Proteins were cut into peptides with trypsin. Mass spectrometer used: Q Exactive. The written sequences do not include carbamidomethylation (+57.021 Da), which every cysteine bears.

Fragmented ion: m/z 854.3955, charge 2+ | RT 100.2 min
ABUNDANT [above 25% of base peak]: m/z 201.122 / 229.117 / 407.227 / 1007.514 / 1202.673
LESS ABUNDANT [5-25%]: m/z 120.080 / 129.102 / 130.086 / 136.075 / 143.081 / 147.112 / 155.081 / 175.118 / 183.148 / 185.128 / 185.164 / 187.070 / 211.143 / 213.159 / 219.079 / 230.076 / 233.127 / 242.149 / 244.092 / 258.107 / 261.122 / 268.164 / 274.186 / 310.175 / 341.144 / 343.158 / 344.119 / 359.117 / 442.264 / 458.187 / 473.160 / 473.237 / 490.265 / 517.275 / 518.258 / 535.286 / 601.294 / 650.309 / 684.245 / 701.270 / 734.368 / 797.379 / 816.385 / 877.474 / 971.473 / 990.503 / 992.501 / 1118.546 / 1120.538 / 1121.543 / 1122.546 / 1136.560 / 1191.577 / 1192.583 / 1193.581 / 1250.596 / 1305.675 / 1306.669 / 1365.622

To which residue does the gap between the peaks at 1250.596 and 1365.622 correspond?
The spacing comes out at 115.026. That corresponds to aspartate (D), residue mass 115.027.

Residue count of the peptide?
The peptide is 14 residues long.

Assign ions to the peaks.
  147.112 y1 +K
  310.175 y2 +Y
  407.227 y3 +P
  535.286 y4 +Q
  650.309 y5 +D
  797.379 y6 +F
  1007.514 y8 +PL
  1136.560 y9 +E
  1250.596 y10 +N
  1365.622 y11 +D
  229.117 b2 +DI
  343.158 b3 +N
  458.187 b4 +D
  701.270 b6 +NE
  129.102 y1-H2O
  130.086 y1-NH3
  517.275 y4-H2O
  518.258 y4-NH3
  1118.546 y9-H2O
  684.245 b6-NH3
  201.122 a2
  183.148 int(PL-CO)
  211.143 int(PL)
  230.076 int(ND)
  233.127 int(PY-CO)
  244.092 int(NE)
  261.122 int(PY)
  341.144 int(NEP)
  344.119 int(NDN)
  359.117 int(DNE)
  473.160 int(NDNE)
  473.237 int(PLFD)
  601.294 int(PLFDQ)
  120.080 immonium F
  136.075 immonium Y

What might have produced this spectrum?
DINDNEPLFDQPYK (very high)

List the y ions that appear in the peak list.
y1, y2, y3, y4, y5, y6, y8, y9, y10 and y11.